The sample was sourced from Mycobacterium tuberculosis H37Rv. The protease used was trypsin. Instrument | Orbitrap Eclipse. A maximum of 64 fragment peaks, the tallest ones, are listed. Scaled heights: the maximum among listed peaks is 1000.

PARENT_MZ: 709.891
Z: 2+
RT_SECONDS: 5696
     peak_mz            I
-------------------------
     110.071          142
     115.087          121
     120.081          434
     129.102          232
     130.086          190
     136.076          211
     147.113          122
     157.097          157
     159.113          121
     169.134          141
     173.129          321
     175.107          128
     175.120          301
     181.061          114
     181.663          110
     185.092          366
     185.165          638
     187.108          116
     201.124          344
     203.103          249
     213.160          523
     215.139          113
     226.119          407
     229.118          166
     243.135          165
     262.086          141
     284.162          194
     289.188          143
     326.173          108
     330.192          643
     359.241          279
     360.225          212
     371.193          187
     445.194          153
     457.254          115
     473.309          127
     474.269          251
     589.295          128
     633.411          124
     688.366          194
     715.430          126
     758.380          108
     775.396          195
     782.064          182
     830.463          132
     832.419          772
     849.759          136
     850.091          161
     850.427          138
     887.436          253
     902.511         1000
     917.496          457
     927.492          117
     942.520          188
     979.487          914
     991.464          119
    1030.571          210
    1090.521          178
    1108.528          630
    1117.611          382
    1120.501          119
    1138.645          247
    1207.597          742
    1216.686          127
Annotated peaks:
  129.102 y1-H2O
  130.086 y1-NH3
  147.113 y1
  175.107 a2
  185.092 b2-H2O
  201.124 y2-NH3
  203.103 b2
  284.162 b3-H2O
  289.188 y3
  360.225 y4
  371.193 b4-H2O
  445.194 int(ISDE)
  473.309 y5
  715.430 y7
  830.463 y8
  917.496 y9
  1030.571 y10
  1117.611 y11
  1216.686 y12
Best candidate: TTVSISDEILAAAK
Conf.: 0.99
Calculated mass: 1417.7664 Da | Bonds covered: 10 of 13 | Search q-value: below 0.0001 | Neutral mass: 1417.767 Da | Residues whose order the peaks leave open: E8-I9
Likely co-fragmented peptide: IVVEFGSVDDLAR [z=2] - y1 175.120, b2 213.160, y3 359.241, y4 474.269, y5 589.295, y6 688.366, y7 775.396, y8 832.419, y9 979.487, y10 1108.528, y11 1207.597